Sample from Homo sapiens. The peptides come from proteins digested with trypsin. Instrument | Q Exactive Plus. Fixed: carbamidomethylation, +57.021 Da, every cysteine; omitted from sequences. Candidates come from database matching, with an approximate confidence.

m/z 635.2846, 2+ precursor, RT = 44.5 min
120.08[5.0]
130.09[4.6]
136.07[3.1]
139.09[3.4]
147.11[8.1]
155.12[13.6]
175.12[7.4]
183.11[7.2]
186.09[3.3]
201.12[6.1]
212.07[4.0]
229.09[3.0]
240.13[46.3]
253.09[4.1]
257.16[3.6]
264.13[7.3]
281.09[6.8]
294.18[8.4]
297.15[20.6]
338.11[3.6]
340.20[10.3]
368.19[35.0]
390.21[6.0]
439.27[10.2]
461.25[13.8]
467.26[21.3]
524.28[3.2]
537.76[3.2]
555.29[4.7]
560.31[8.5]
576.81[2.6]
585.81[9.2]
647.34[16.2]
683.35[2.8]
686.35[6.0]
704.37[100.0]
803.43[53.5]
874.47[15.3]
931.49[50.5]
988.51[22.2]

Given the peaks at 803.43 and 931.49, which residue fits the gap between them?
The separation is 128.06, consistent with glutamine (Q) at residue mass 128.06.

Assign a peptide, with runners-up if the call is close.
  S[Phospho]NGQRSLELW - strong, 95%

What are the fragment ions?
647.34: y5; 803.43: y6; 931.49: y7; 988.51: y8

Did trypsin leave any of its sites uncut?
1, after R5.

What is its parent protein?
Hormone-sensitive lipase (LIPE, Q05469), residues 625 to 634.

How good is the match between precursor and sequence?
Error in ppm: -0.3 (calculated m/z 635.2848).

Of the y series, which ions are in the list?
y5, y6, y7 and y8.